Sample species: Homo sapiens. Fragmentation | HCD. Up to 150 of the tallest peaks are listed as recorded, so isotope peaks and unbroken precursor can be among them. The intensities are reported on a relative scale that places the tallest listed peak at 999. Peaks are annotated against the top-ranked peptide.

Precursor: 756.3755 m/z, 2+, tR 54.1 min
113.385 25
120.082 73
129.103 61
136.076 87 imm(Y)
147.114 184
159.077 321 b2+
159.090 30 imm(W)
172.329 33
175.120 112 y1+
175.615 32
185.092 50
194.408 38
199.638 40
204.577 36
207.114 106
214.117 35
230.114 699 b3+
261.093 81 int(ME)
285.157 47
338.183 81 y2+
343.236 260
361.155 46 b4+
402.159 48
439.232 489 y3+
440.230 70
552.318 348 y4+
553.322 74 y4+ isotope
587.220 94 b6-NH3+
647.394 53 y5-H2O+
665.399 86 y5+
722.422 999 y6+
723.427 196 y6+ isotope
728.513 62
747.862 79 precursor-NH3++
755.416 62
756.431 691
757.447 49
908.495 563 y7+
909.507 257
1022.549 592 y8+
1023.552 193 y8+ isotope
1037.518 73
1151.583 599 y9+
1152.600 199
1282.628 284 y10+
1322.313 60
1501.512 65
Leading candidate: TGAMENWGLITYR - almost certain, 99%
Modifications: none | Formula: C67H102N18O20S | Monoisotopic mass: 1510.7238 Da | Share of listed intensity explained: 70% | Bonds covered: 11 of 12 | Source protein: Glutamyl aminopeptidase (ENPEP, Q07075) | Taxon: Homo sapiens